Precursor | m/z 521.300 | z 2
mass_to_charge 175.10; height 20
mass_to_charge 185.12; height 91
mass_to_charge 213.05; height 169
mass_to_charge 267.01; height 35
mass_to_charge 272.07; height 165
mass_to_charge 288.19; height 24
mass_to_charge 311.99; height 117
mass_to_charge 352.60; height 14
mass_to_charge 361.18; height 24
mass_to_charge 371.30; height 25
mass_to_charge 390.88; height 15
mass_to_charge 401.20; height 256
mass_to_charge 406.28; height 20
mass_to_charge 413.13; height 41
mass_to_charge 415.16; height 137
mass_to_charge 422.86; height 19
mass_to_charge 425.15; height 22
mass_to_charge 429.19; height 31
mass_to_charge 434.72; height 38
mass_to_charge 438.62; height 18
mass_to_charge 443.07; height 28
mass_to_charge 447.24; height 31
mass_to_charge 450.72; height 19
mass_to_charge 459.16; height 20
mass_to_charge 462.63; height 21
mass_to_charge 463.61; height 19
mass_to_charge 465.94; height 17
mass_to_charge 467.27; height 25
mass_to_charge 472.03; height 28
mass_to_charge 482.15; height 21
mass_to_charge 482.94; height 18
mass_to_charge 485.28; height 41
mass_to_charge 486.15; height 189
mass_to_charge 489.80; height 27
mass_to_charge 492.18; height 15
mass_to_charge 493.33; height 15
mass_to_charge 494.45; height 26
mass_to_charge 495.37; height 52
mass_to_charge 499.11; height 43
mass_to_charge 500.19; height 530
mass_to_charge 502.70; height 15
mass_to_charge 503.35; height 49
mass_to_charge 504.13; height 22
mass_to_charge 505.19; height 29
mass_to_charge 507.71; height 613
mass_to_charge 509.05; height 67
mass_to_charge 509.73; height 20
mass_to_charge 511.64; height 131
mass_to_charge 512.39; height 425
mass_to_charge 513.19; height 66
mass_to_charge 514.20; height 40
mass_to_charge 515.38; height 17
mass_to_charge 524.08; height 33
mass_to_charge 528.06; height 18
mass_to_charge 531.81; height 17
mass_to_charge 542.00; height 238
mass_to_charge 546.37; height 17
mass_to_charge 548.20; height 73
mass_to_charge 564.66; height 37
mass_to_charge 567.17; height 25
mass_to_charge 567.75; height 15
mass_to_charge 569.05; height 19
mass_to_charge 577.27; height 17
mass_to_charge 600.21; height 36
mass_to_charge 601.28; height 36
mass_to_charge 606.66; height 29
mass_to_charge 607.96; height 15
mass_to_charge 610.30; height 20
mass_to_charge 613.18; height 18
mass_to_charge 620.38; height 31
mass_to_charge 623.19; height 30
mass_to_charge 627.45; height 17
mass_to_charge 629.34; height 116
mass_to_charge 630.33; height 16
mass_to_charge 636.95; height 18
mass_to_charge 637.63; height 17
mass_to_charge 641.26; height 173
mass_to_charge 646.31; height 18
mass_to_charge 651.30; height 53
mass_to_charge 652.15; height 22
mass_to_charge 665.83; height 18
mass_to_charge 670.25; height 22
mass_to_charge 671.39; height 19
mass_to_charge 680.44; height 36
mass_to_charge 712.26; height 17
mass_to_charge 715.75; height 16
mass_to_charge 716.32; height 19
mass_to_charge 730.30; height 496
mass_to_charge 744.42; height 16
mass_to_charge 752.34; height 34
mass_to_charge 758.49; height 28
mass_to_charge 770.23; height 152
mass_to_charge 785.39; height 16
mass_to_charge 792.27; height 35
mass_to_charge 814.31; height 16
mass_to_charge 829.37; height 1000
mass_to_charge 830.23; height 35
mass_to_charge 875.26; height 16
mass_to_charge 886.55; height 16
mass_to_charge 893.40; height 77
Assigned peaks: 185.12: a2 | 213.05: b2 | 272.07: y2 | 311.99: b3 | 401.20: y3 | 413.13: b4 | 415.16: y7^2+ | 482.15: y4-18 | 500.19: y4 | 512.39: precursor-18^2+ | 623.19: b6-18 | 629.34: y5 | 630.33: y5 isotope | 641.26: b6 | 730.30: y6 | 752.34: b7-18 | 770.23: b7 | 829.37: y7 | 830.23: y7 isotope
Proposed sequence: VIVTEVEPR
How sure: confident, 99%
Lower-ranked matches: none
PTMs: none
Molecular formula: C46H80N12O15
Calculated monoisotopic mass: 1040.5866 Da
Share of listed intensity explained: 55%
Cleavages seen: 6 of 8
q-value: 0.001
Measured neutral mass: 1040.585 Da
Cleavage: one end was not made by the enzyme

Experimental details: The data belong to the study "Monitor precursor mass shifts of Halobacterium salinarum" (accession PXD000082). Species in the dataset: Halobacterium salinarum and Homo sapiens. Sample details: strain: NRC-1; material: gas vesicle-depleted cell lysate; medium: complex Halobacterium medium with trace metals (CM+). Protease for the digest: trypsin. The spectra come from LTQ Orbitrap, and fragmentation was by CID. Low-resolution MS/MS; allow 0.5 m/z on fragment masses.